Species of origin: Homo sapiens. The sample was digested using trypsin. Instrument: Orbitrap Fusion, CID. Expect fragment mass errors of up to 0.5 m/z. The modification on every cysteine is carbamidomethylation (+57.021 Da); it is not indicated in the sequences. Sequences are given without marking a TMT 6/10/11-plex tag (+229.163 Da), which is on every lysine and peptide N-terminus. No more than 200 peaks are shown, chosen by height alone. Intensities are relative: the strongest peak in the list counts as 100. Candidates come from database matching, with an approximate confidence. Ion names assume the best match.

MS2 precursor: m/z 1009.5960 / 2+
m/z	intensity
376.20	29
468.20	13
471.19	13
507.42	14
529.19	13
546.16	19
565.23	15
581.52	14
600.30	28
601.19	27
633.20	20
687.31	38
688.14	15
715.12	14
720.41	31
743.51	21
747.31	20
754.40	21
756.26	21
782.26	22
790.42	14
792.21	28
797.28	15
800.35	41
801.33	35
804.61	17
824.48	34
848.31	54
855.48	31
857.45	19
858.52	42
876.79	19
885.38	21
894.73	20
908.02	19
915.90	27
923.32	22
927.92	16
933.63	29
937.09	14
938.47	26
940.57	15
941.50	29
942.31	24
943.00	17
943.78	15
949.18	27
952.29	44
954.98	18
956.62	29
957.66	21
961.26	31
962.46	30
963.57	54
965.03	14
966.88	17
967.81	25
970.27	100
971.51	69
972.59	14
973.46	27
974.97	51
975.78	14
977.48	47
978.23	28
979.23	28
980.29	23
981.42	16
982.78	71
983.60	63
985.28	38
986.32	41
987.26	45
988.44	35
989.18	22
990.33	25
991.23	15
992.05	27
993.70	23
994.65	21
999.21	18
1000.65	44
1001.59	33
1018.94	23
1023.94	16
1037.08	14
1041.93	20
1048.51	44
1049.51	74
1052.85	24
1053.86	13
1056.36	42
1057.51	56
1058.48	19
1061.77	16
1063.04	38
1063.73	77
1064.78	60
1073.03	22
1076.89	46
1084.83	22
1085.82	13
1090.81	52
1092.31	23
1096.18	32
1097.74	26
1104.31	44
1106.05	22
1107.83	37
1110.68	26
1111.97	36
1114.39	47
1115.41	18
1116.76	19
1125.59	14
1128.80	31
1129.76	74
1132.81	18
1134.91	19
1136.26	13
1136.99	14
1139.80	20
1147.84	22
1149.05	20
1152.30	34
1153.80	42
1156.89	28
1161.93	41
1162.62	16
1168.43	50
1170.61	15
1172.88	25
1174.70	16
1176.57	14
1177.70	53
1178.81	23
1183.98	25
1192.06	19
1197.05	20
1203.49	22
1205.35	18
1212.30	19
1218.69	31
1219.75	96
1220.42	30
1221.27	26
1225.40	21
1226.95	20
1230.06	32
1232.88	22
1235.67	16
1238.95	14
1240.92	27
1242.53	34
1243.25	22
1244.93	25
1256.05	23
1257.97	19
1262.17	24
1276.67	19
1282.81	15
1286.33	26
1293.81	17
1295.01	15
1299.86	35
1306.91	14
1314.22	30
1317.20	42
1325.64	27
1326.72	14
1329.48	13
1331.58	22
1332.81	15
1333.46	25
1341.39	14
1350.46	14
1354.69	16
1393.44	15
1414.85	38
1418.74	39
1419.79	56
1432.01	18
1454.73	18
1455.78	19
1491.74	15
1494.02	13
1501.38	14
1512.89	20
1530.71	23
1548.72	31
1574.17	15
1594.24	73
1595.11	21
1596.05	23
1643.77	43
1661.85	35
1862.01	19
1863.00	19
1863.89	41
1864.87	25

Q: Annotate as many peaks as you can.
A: 970.27 is b7+; 1057.51 is b8+; 848.31 is y6+; 1000.65 is p-H2O++; 1048.51 is y8+; 800.35 is b5+; 1418.74 is y12+; 687.31 is b4+; 720.41 is y5+; 961.26 is y7+; 1218.69 is y10+; 376.20 is y1+; 600.30 is b3+; 782.26 is b5-H2O+; 1331.58 is y11+; 633.20 is y4+; 857.45 is b6+; 1058.48 is b8+ isotope; 546.16 is y3+; 1454.73 is b12-H2O+; 688.14 is b4+ isotope; 1170.61 is b9+; 471.19 is b2+

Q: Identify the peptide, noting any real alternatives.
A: QLESLGISLQSSGIK - 99%

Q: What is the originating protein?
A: Kinesin-like protein KIF13B (KIF13B, Q9NQT8), residues 428 to 442.

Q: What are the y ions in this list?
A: y1, y3, y4, y5, y6, y7, y8, y10, y11 and y12.